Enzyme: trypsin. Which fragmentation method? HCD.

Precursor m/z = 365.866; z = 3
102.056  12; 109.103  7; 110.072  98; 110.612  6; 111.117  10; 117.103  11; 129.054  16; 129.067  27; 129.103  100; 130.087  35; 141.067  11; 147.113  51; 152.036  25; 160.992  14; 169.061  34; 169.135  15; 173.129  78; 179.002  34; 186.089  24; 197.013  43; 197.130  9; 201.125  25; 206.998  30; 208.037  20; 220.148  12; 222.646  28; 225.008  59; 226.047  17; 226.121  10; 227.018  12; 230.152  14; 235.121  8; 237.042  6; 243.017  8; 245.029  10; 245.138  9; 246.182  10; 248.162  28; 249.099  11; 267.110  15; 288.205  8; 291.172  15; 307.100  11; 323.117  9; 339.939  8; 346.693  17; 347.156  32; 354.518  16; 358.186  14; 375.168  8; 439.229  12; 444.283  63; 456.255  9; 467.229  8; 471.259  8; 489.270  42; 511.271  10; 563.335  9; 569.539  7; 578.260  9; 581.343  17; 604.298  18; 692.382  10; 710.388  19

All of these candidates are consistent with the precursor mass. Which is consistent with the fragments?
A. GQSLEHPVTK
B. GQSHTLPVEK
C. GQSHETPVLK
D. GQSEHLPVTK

Choice A (GQSLEHPVTK).

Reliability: 99%
Fragment assignments: {"y1": 147.113, "y2": 248.162, "y4": 444.283, "y4++": 222.646, "y5": 581.343, "y5++": 291.172, "y6": 710.388, "b2": 186.089, "y1-H2O": 129.103, "y1-NH3": 130.087, "y2-H2O": 230.152, "y5-H2O": 563.335, "y6-H2O": 692.382, "y6-H2O++": 346.693, "y9-NH3++": 511.271, "b2-NH3": 169.061, "internal SLEH": 467.229, "Imm-E": 102.056, "Imm-H": 110.072}